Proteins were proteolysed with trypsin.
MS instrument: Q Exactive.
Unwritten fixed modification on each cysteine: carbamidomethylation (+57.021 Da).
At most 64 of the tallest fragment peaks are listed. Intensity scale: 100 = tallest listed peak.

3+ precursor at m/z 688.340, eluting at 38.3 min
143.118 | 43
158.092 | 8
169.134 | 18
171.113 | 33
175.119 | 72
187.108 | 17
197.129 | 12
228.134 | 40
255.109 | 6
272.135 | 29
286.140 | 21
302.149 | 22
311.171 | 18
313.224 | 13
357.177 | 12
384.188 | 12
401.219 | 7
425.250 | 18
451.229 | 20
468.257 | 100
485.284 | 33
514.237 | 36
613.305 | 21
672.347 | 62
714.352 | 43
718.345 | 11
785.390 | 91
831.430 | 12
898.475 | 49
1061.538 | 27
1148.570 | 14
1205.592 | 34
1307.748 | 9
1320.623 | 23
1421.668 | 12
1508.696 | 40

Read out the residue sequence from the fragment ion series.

The precursor appears at m/z 688.340 with charge 3+; its neutral mass is 2061.998 Da.

y ladder (C-terminus first), start = water + proton (19.018):
y1 175.119: +156.101 = R
y(n) 514.237: +339.118 = an unassigned stretch
y(n) 613.305: +99.068 = V
y(n) 714.352: +101.047 = T
y(n) 785.390: +71.038 = A
y(n) 898.475: +113.085 = L/I
y(n) 1061.538: +163.063 = Y
y(n) 1148.570: +87.032 = S
y(n) 1205.592: +57.022 = G
y(n) 1320.623: +115.031 = D
y(n) 1421.668: +101.045 = T
y(n) 1508.696: +87.028 = S
Remaining mass between the last y ion and MH+: 554.31 = an unassigned stretch

b ions in order from the N-terminus, measured from a proton (1.007):
b2 171.113: +170.106 = possibly A + V, or G + L/I (order not shown)
b3 228.134: +57.021 = G

Across the two ladders, b 228.134 to the complement of y 1508.696: 327.18 = an unassigned stretch

Sequence with mass gaps: (170.106 Da)G(327.18 Da)STDGSYLATV(339.118 Da)R. Read L as L or I.

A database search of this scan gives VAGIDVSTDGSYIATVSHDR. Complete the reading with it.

- VA: calculated 170.106, observed 170.106
- IDV: calculated 327.179, observed 327.18
- SHD: calculated 339.118, observed 339.118
Total: 2061.997 Da calculated, 2061.998 Da from the precursor.

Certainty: 99%
What each peak is:
m/z 143.118: a2
m/z 158.092: y1-NH3
m/z 171.113: b2
m/z 175.119: y1
m/z 187.108: VS internal
m/z 228.134: b3
m/z 272.135: y2-H2O
m/z 286.140: GID internal
m/z 357.177: AGID internal
m/z 514.237: y4
m/z 613.305: y5
m/z 714.352: y6
m/z 785.390: y7
m/z 898.475: y8
m/z 1061.538: y9
m/z 1148.570: y10
m/z 1205.592: y11
m/z 1320.623: y12
m/z 1421.668: y13
m/z 1508.696: y14